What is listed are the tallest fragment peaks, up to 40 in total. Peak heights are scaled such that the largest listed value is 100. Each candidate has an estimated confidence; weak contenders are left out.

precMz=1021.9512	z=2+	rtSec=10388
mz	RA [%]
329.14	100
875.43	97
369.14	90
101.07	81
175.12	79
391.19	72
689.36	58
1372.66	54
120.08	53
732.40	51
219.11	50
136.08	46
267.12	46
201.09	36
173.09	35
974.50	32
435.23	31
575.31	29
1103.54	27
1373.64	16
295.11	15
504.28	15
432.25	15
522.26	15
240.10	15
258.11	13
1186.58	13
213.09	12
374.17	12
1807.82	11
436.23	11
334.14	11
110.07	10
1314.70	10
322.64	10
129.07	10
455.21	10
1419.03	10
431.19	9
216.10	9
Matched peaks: 175.12: y1 +R; 391.19: y3 +SE; 504.28: y4 +I; 575.31: y5 +A; 689.36: y6 +N; 875.43: y7 +W; 974.50: y8 +V; 1103.54: y9 +E; 201.09: b2 +AE; 329.14: b3 +Q; 374.17: y3-NH3; 1186.58: y10-CH4SO; 173.09: a2; 240.10: int(EQ-H2O); 258.11: int(EQ); 334.14: int(FGE); 101.07: immonium Q; 120.08: immonium F
Top candidate: AEQMFGEM[+15.9949]EVWNAISER (leaning); else AEQM[+15.9949]FGEMEVWNAISER (doubtful)
The doubt is over which residue is modified.
From protein: Pre-mRNA-processing factor 40 homolog A (PRPF40A, O75400)
Protein positions: 486-502
Species: Homo sapiens
Precursor neutral mass: 2041.888 Da

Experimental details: The sample was obtained from Homo sapiens. The sample was digested using trypsin. Fragmentation was carried out by HCD.